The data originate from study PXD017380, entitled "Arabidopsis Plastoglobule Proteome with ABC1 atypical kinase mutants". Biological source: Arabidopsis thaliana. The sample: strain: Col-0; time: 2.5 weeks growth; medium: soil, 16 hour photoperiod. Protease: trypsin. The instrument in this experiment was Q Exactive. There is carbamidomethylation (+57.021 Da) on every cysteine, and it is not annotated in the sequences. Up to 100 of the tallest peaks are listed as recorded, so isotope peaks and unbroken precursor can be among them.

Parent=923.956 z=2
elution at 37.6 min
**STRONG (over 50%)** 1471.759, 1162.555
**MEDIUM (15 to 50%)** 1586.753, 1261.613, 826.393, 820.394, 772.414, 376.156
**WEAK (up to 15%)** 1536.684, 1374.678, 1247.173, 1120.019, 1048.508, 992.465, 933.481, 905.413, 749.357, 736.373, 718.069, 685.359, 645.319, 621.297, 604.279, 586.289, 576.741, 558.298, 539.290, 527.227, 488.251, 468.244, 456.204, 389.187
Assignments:
ion	m/z
y(4)	468.244
y(5) +H(+15.99)	621.297
y(6) +Q	749.357
y(7) +A	820.394
y(8) +L	933.481
y(9) +D	1048.508
y(10) +N	1162.555
y(11) +V	1261.613
y(12) +L	1374.678
y(13) +P	1471.759
y(13)^2	736.373
y(14) +D	1586.753
b(3) +M(+15.99)ID	376.156
b(5) +PL	586.289
b(6) +V	685.359
y(5)-17	604.279
a(5)	558.298
Match: M(+15.99)IDPLVNDLAQH(+15.99)YTGK
Reliability: 0.90
PTMs: oxidation on M1 and oxidation on H12; Intensity explained: 76%; Measured neutral mass: 1845.897 Da; Residues whose order the peaks leave open: M1-I2, Y13-K16